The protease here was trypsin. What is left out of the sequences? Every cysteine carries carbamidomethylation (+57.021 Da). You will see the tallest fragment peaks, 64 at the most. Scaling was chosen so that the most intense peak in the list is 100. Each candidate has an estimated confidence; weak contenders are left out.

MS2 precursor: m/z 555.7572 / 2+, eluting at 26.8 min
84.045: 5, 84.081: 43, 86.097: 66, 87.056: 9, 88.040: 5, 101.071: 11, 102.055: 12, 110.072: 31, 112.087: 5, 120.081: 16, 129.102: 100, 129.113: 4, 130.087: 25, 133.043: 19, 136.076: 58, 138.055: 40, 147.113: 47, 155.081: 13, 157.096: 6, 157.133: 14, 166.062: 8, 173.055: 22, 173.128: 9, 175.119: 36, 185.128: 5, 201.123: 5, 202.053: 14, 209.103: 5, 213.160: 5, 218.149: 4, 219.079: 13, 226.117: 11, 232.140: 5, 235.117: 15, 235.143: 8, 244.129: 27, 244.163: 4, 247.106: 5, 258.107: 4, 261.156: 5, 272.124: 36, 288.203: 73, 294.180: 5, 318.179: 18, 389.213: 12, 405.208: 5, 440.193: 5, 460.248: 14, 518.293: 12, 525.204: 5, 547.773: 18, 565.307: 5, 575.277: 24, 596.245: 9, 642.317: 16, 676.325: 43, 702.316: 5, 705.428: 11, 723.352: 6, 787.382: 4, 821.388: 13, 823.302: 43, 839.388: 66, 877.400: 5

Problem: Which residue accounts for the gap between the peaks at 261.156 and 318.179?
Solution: The gap comes to 57.023. The residue that fits is glycine (G), residue mass 57.021.

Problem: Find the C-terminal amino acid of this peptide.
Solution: Lysine (K).

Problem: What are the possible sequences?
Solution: DGVYTDAAGNK
ID confidence: very high

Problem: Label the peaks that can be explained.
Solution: 129.102 is y1-H2O, 839.388 is y8, 136.076 is Y immonium, 147.113 is y1, 84.081 is K-NH3 immonium, 676.325 is y7, 272.124 is b3, 244.129 is a3, 130.087 is y1-NH3, 575.277 is y6, 173.055 is b2, 318.179 is y3, 460.248 is y5, 389.213 is y4, 87.056 is N immonium, 88.040 is a1, 261.156 is y2, 258.107 is internal DAA

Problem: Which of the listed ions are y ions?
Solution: y1, y2, y3, y4, y5, y6, y7 and y8.